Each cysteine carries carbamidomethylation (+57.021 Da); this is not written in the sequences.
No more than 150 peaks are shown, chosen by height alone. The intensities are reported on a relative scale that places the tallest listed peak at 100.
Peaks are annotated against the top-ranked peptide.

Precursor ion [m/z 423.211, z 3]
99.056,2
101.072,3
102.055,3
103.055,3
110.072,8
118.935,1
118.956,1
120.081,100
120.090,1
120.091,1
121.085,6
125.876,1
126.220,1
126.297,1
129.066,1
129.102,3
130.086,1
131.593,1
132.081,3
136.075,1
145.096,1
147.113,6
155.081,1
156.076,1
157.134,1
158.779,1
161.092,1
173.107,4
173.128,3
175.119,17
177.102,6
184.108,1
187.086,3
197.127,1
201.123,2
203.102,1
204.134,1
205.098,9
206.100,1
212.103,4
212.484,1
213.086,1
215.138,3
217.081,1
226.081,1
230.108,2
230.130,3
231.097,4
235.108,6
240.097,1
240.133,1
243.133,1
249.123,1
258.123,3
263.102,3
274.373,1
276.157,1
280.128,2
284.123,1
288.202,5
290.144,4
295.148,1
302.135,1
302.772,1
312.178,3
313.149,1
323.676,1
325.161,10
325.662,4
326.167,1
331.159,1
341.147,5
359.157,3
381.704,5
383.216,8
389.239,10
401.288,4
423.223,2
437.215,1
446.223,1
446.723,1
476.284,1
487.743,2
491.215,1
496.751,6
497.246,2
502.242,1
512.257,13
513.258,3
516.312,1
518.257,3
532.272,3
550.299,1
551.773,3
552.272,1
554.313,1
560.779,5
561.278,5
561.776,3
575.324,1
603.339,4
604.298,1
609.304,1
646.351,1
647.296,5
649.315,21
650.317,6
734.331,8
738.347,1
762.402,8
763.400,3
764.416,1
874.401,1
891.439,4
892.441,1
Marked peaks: 175.119 y1 +R, 312.178 y2 +H, 383.216 y3 +A, 512.257 y4 +E, 649.315 y5 +H, 325.161 y5++, 762.402 y6 +I, 381.704 y6++, 891.439 y7 +E, 446.223 y7++, 496.751 y8++ +T, 532.272 y9++ +A, 560.779 y10++ +G, 205.098 b2 +FG, 295.148 y2-NH3, 437.215 y7-H2O++, 487.743 y8-H2O++, 551.773 y10-H2O++, 187.086 b2-H2O, 258.123 b3-H2O, 738.347 b7-H2O, 177.102 a2, 101.072 int(GA-CO), 129.066 int(GA), 203.102 int(TE-CO), 213.086 int(TE-H2O), 215.138 int(EI-CO), 231.097 int(TE), 243.133 int(EI), 284.123 int(ATE-H2O), 302.135 int(ATE), 359.157 int(GATE), 102.055 imm(E), 110.072 imm(H), 120.081 imm(F), 121.085 imm(F) isotope, 206.100 b2 isotope, 325.662 y5++ isotope, 446.723 y7++ isotope, 513.258 y4 isotope, 552.272 y10-H2O++ isotope, 561.278 y10++ isotope, 561.776 y10++ 2nd isotope, 650.317 y5 isotope, 763.400 y6 isotope, 892.441 y7 isotope
Suggested sequence: FGATEIHEAHR - 99%
Molecular formula: C55H82N18O17; Theoretical neutral mass: 1266.6105 Da; Backbone bonds with an ion: 10 of 10; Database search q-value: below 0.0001; Measured neutral mass: 1266.611 Da; Residues whose order the peaks leave open: none

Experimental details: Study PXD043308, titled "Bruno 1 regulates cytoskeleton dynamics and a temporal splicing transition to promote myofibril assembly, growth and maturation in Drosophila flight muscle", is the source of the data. The origin of the sample is Drosophila melanogaster. Sample conditions: material: flight muscle. Cleavage enzyme: trypsin. Recorded with HCD fragmentation (instrument: Q Exactive HF).